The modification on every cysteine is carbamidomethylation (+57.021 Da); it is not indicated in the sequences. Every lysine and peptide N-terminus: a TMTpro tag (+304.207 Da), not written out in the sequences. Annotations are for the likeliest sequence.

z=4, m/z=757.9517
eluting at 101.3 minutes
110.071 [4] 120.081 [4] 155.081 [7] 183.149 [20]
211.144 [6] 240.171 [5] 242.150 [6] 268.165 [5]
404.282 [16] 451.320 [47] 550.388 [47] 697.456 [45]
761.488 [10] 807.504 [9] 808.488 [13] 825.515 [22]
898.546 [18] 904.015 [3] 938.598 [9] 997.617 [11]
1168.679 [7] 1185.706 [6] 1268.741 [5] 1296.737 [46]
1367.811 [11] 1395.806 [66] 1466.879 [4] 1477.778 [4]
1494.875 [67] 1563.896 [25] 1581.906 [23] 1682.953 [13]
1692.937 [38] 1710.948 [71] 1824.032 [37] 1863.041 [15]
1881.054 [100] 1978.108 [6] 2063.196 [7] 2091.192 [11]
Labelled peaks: {"Imm-H": 110.071, "Imm-F": 120.081, "internal GP": 155.081, "internal PI-CO": 183.149, "internal PI": 211.144, "internal IQ": 242.150, "internal LGP": 268.165, "b1": 404.282, "y1": 451.320, "y2": 550.388, "y3": 697.456, "b4": 761.488, "y4-H2O": 807.504, "y4-NH3": 808.488, "y4": 825.515, "b5": 898.546, "b14-NH3 2+": 904.015, "y5": 938.598, "b6": 997.617, "b8": 1168.679, "a9": 1268.741, "b9": 1296.737, "a10": 1367.811, "b10": 1395.806, "a11": 1466.879, "b11": 1494.875, "b12-H2O": 1563.896, "b12": 1581.906, "a13": 1682.953, "b13-H2O": 1692.937, "b13": 1710.948, "b14": 1824.032, "b15-H2O": 1863.041, "b15": 1881.054, "b16": 1978.108, "a17": 2063.196, "b17": 2091.192}
Top candidate: VPFIHVGNQVVSELGPIIQFVK [0.99]
Calculated mass: 3027.7770 Da
Backbone bonds with an ion: 18 of 21
Source protein: Metaxin 2 (Mtx2, A0A8I5ZX94)
Order taken from the database: P2-I4, G7-N8

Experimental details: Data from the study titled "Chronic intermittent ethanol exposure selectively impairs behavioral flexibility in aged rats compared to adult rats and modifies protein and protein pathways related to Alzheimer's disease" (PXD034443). The sample originates from Rattus norvegicus. The sample: material: hippocampus; time: young adult (8 weeks old at start); tmt mix: ethanol gavage and water gavage rats; fraction: 23. The proteins underwent trypsin digestion. The mass spectrometer used for acquisition was Q Exactive HF.